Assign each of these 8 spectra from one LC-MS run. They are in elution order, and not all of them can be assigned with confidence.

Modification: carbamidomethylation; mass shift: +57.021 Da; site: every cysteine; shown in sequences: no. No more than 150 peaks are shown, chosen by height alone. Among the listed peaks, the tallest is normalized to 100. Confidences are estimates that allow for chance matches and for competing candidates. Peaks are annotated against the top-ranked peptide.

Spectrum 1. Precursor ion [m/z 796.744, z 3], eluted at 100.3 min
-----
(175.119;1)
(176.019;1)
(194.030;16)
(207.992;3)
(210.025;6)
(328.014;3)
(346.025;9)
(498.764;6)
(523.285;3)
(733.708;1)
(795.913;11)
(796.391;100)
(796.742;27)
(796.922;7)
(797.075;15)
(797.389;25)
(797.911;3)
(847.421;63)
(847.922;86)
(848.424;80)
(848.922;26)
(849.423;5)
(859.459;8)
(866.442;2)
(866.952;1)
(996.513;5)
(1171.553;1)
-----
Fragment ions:
* 175.119 = y1 +R
* 859.459 = y8
* 996.513 = y9 +H
* 498.764 = y9++
* 866.442 = y16++
Peptide candidates:
* TAQQQVTHGQQAIHGSLAQIDR picked at isotope +1 (60%)
* other (40%)

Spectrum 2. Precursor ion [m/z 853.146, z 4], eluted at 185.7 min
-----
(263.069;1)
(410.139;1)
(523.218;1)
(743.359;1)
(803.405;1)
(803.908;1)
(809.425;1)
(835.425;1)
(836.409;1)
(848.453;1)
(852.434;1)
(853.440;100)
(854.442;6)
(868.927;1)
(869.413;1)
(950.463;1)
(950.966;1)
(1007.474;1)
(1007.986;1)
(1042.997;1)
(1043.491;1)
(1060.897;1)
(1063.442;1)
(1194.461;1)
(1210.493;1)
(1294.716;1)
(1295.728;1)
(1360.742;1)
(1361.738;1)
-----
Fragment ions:
* 803.405 = y15++
* 868.927 = y16++ +M
* 950.463 = y17++ +Y
* 1007.474 = y18++ +N
* 1042.997 = y19++ +A
* 1063.442 = b10
* 1210.493 = b11 +M[Oxidation]
* 523.218 = b10-H2O++
* 803.908 = y15++ iso1
* 950.966 = y17++ iso1
* 1043.491 = y19++ iso1
Peptide candidates:
* AFEHTAAYDGM[Oxidation]IANYMGTIDQAKDTLSTEAR picked at isotope +2 (45%)
* AFEHTAAYDGM[Oxidation]IANYMGTIDQAKETLSTEGR picked at isotope +2 (15%)
* other (40%)
More than one sequence is compatible with the scan.

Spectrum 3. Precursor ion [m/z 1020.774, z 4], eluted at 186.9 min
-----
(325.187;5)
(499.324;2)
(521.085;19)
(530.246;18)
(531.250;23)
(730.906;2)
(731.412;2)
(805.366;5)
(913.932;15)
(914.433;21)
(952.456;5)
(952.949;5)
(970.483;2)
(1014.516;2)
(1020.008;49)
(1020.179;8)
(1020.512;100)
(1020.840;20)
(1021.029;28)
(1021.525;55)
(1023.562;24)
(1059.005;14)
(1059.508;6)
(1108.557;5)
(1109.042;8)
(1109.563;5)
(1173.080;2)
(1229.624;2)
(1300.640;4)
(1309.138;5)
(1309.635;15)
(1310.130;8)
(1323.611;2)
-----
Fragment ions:
* 499.324 = y5
* 1300.640 = y13
* 952.456 = y19++
* 1059.005 = y21++ +NV
* 1108.557 = y22++ +V
* 1309.138 = y25++ +CLQ
* 1023.562 = b10
* 730.906 = b14++
* 325.187 = internal-PLN
* 731.412 = b14++ iso1
* 952.949 = y19++ iso1
* 1059.508 = y21++ iso1
* 1309.635 = y25++ iso1
* 1310.130 = y25++ iso2
Peptide candidates:
* LSEQRPAGLAPLNICLQVNVSGEDSKSGCTPADLPALAK picked at isotope +3 (50%)
* other (50%)

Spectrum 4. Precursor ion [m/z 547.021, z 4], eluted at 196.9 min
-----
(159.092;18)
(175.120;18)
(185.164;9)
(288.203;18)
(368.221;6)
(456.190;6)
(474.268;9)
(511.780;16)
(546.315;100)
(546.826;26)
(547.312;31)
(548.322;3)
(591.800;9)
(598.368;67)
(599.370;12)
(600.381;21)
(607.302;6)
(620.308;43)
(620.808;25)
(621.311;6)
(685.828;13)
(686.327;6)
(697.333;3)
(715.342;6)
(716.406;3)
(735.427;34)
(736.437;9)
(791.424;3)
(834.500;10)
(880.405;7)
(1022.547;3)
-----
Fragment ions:
* 175.120 = y1 +R
* 288.203 = y2 +L
* 598.368 = y5 +PNV
* 735.427 = y6 +H
* 368.221 = y6++
* 834.500 = y7 +V
* 1022.547 = y9 +GM
* 511.780 = y9++
* 591.800 = y10++ +C
* 620.308 = y11++ +G
* 685.828 = y12++ +M
* 715.342 = b6
* 456.190 = b4-NH3
* 697.333 = b6-H2O
* 159.092 = W immonium
* 599.370 = y5 iso1
* 620.808 = y11++ iso1
* 621.311 = y11++ iso2
* 686.327 = y12++ iso1
* 736.437 = y6 iso1
Peptide candidates:
* QTGWLEVMGCGMVHPNVLR picked at isotope +1 (99%)
Calculated monoisotopic mass: 2183.0438 Da

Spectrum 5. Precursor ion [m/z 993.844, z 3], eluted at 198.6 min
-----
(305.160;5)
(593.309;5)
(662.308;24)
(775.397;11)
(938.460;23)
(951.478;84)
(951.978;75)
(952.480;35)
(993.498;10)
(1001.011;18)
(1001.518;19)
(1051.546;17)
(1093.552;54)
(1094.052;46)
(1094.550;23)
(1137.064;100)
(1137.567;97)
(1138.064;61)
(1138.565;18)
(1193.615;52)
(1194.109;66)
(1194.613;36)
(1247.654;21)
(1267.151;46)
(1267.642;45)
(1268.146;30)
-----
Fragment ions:
* 951.478 = y18++
* 1001.011 = y19++ +V
* 1093.552 = y21++ +GQ
* 1137.064 = y22++ +S
* 1193.615 = y23++ +L
* 1267.151 = y24++ +F
* 593.309 = b6
* 951.978 = y18++ iso1
* 952.480 = y18++ iso2
* 1001.518 = y19++ iso1
* 1094.052 = y21++ iso1
* 1094.550 = y21++ iso2
* 1137.567 = y22++ iso1
* 1138.064 = y22++ iso2
* 1138.565 = y22++ iso3
* 1194.109 = y23++ iso1
* 1194.613 = y23++ iso2
* 1267.642 = y24++ iso1
* 1268.146 = y24++ iso2
Peptide candidates:
* AGGFLFLSGQVPMSAGGEVVRGDIQTQTR picked at isotope +1 (55%)
* other (45%)

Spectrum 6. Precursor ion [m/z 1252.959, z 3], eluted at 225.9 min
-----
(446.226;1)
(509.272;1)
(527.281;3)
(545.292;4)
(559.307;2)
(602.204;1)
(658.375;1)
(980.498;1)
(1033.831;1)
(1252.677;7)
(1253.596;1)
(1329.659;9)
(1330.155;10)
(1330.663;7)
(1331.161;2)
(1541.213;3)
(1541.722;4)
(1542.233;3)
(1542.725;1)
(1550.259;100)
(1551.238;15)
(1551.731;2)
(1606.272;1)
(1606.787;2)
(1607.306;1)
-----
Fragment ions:
* 980.498 = y8
* 1329.659 = y23++
* 1606.272 = y28++
* 545.292 = b6
* 658.375 = b7 +I
* 527.281 = b6-H2O
* 1330.155 = y23++ iso1
* 1330.663 = y23++ iso2
* 1331.161 = y23++ iso3
* 1606.787 = y28++ iso1
Peptide candidates:
* VASSSLIPNNDPTLLFTNAGMNQFKDCFLGAEKR picked at isotope +1 (35%)
* VASSSLIPN[Deamidated]NDPTLLFTNAGMNQFKDCFLGAEKR (15%)
* VASSSLIPNN[Deamidated]DPTLLFTNAGMNQFKDCFLGAEKR (10%)
* other (40%)
The extra dalton could be deamidation or an isotope peak.

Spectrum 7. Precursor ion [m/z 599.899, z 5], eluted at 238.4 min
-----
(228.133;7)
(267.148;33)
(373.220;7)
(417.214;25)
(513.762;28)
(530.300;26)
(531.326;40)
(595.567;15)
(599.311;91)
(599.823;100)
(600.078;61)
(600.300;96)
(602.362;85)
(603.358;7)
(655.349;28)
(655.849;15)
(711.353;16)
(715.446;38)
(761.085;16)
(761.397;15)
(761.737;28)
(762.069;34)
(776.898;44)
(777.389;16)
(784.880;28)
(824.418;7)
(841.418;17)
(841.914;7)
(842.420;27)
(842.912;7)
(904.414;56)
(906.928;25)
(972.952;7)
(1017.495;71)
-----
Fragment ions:
* 373.220 = y3 +TPR
* 655.349 = y11++
* 776.898 = y13++ +NE
* 842.420 = y14++ +M
* 906.928 = y15++ +E
* 711.353 = b6
* 824.418 = b7 +L
* 267.148 = a2
* 417.214 = internal-PGYV
* 530.300 = internal-PGYVL
* 655.849 = y11++ iso1
Peptide candidates:
* FFPGYVLVQMEMNEGTWHLVKDTPR picked at isotope +1 (90%)
Calculated monoisotopic mass: 2993.4568 Da

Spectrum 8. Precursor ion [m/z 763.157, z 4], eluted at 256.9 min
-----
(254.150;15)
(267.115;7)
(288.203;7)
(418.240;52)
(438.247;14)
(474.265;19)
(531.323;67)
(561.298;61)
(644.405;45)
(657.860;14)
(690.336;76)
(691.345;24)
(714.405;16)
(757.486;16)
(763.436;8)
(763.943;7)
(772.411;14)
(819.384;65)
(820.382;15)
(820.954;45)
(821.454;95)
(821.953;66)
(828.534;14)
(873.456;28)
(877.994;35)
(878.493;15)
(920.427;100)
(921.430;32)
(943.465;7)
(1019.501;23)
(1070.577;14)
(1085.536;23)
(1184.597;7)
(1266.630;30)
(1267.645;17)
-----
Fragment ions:
* 418.240 = y4
* 531.323 = y5 +L
* 644.405 = y6 +I
* 757.486 = y7 +L
* 828.534 = y8 +A
* 772.411 = b7
* 873.456 = b8 +T
* 1085.536 = b10 +PD
* 1184.597 = b11 +V
Peptide candidates:
* RGVMLTNTPDVLTETTADTGFALILATAR picked at isotope +1 (90%)
Calculated monoisotopic mass: 3047.5961 Da

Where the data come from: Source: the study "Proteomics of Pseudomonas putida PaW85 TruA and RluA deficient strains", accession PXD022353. The sample originates from Pseudomonas putida KT2440. Sample conditions: strain: PaW85 (KT2440 isogenic); material: whole cells; genotype: truA deletion; medium: M9 glucose + casamino acids; time: mid-log phase. Proteins were proteolysed with trypsin. The mass spectrometer was LTQ Orbitrap XL.